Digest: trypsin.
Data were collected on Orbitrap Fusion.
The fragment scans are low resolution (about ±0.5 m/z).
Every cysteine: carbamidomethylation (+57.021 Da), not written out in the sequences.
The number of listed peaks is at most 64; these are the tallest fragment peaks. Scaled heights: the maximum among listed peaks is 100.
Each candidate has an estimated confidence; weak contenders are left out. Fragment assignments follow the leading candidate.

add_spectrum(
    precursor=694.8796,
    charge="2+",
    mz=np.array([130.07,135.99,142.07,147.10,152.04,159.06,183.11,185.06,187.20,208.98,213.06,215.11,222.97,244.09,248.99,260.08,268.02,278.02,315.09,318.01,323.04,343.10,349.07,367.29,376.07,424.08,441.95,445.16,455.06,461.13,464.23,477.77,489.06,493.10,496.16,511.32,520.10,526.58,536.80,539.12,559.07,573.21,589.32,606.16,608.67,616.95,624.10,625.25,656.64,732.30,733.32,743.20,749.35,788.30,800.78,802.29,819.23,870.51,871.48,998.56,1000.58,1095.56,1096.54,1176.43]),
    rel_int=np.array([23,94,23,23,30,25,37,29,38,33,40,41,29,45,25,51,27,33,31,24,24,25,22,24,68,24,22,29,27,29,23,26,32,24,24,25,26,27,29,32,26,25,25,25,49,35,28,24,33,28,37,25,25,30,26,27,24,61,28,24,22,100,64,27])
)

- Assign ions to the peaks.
  147.10 y(1)
260.08 y(2)
733.32 y(7)
367.29 y(7) 2+
208.98 b(2)
323.04 b(3)
743.20 b(7)
130.07 y(1)-NH3
135.99 imm Y

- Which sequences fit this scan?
  1) HANYIGSTTALLK | 95%

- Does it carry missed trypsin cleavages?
  None.

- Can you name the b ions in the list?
  b2, b3 and b7.

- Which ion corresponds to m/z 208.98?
  What appears at m/z 208.98 is b(2), namely the first 2 residues (HA), charge 1+.